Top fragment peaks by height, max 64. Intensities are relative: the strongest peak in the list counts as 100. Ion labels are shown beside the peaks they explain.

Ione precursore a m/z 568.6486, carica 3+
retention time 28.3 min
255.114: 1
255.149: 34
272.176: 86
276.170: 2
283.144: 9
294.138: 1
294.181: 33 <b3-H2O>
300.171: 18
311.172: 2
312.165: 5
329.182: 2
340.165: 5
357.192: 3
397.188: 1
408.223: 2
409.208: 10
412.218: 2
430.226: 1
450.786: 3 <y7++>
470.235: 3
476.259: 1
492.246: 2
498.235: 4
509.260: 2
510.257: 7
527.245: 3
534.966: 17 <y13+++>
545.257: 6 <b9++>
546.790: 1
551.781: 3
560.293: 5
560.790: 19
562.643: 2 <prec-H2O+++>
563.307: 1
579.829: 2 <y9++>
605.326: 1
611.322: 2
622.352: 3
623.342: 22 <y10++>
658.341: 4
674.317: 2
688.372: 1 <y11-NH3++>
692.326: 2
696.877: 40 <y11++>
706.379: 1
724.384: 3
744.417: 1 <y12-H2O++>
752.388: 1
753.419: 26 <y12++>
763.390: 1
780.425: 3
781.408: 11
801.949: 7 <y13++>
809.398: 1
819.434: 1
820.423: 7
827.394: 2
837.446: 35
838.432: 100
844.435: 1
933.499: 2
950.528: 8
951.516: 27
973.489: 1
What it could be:
- TPLFSEEERLTLIR | 99%
Calculated monoisotopic mass: 1702.9254 Da
Precursor mass error: -0.8 ppm
Bond coverage: 7 of 13
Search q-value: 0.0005
Protein: Phosphopantetheine adenylyltransferase (coaD, Q1D6Z1)
Organism: Myxococcus xanthus
Order not shown by the fragments: E8-R9, L10-R14
Likely interfering peptide: WLGGTLTNFK/2 at m/z 568.81, with b2 300.171, b3 357.192, y3 408.223, y5 622.352, y7 780.425, y8 837.446, y9 950.528

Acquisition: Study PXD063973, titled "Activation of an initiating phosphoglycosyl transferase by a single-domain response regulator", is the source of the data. Organism(s): Myxococcus xanthus DK 1622. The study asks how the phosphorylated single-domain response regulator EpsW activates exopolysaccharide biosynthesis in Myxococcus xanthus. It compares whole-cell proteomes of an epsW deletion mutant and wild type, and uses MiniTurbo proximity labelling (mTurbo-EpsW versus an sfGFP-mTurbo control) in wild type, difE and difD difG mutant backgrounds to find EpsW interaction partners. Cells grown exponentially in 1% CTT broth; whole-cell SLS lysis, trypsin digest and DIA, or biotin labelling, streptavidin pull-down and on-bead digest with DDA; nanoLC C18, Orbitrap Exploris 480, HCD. Recorded for this sample: strain: DK1622 background; material: cells. Proteins were proteolysed with trypsin. Spectra from Orbitrap Exploris 480, fragmentation method HCD.